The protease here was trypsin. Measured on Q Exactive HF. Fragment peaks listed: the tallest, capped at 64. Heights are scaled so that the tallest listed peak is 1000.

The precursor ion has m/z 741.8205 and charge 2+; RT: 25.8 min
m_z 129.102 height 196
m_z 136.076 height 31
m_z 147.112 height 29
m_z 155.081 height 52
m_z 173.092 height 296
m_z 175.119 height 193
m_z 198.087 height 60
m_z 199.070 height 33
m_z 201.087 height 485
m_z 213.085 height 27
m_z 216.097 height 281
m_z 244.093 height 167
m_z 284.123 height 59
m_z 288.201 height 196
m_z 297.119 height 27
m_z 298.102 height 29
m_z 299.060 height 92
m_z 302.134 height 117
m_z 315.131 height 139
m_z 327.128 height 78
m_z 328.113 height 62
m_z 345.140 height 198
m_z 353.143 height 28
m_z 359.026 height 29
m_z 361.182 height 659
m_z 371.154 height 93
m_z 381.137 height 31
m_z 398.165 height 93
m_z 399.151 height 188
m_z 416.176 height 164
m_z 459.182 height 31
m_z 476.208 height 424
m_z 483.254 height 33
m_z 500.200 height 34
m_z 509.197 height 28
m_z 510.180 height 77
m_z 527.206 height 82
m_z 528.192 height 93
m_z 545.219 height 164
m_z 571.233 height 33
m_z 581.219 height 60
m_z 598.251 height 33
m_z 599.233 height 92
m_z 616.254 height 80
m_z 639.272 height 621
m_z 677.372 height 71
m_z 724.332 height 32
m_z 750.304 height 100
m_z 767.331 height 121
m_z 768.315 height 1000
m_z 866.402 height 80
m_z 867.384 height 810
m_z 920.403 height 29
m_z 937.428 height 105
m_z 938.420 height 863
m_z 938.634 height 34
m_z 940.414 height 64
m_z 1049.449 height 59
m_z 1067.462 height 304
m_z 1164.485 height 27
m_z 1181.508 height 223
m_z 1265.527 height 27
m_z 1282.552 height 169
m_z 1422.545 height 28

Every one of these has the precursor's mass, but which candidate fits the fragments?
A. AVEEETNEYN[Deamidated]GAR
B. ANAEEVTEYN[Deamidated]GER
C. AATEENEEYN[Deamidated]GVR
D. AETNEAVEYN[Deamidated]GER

Option D. Matched b and y ions per candidate: 1 for A, 5 for B, 3 for C and 15 for D.

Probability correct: 99%
Marked peaks: imm Y (136.076), a2 (173.092), y1 (175.119), internal TN-H2O (198.087), b2 (201.087), internal TN (216.097), internal NE (244.093), b3-H2O (284.123), internal NEA-H2O (297.119), b3 (302.134), internal NEA (315.131), internal ETN-H2O (327.128), internal ETN (345.140), y3 (361.182), b4-H2O (398.165), b4-NH3 (399.151), b4 (416.176), y4-NH3 (459.182), y4 (476.208), b5-H2O (527.206), b5-NH3 (528.192), b5 (545.219), b6-H2O (598.251), b6-NH3 (599.233), b6 (616.254), y5 (639.272), y6-H2O (750.304), y6 (768.315), y7 (867.384), y8-H2O (920.403), y8 (938.420), y9-H2O (1049.449), y9 (1067.462), y10-NH3 (1164.485), y10 (1181.508), y11-NH3 (1265.527), y11 (1282.552)